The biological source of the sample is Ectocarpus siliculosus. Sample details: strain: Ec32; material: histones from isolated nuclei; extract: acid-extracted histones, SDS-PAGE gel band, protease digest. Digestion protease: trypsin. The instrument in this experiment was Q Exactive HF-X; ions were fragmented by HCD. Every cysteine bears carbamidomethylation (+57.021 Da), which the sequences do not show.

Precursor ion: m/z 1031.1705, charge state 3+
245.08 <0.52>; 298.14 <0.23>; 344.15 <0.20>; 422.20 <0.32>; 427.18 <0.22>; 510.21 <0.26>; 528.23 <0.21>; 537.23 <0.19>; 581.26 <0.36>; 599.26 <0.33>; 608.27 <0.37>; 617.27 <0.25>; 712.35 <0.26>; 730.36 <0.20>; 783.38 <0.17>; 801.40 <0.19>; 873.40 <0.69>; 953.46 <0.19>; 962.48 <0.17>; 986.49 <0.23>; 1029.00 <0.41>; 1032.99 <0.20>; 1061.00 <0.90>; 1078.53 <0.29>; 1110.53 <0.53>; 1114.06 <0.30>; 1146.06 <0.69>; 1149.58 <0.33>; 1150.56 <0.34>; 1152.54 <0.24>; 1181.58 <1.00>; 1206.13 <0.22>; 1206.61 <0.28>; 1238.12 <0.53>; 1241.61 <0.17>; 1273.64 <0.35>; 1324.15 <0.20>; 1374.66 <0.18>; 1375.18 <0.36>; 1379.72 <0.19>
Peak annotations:
422.20 → y4
537.23 → y5
608.27 → y6
962.48 → y9
1061.00 → y19^2
1110.53 → y20^2
1146.06 → y21^2
1181.58 → y22^2
1238.12 → y23^2
1273.64 → y24^2
1324.15 → y25^2
1374.66 → y26^2
245.08 → b2
344.15 → b3
617.27 → b6
730.36 → b7
801.40 → b8
1029.00 → y19-CH4SO^2
1078.53 → y20-CH4SO^2
1149.58 → y22-CH4SO^2
427.18 → b4-H2O
528.23 → b5-H2O
599.26 → b6-H2O
712.35 → b7-H2O
783.38 → b8-H2O
Rank 1: EDVTTALAAVGIECDEARLDQLIADM(+15.99)AGK
Match confidence: very likely, 90%
Elemental formula: C128H215N35O49S2
Monoisotopic mass: 3090.4849 Da
Error: +1.5 ppm
Intensity explained: 68%
Backbone bonds with an ion: 13 of 28
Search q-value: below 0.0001
Protein: 60S acidic ribosomal protein P2 (Esi_0080_0071, D7G7B6)
Location: 14-42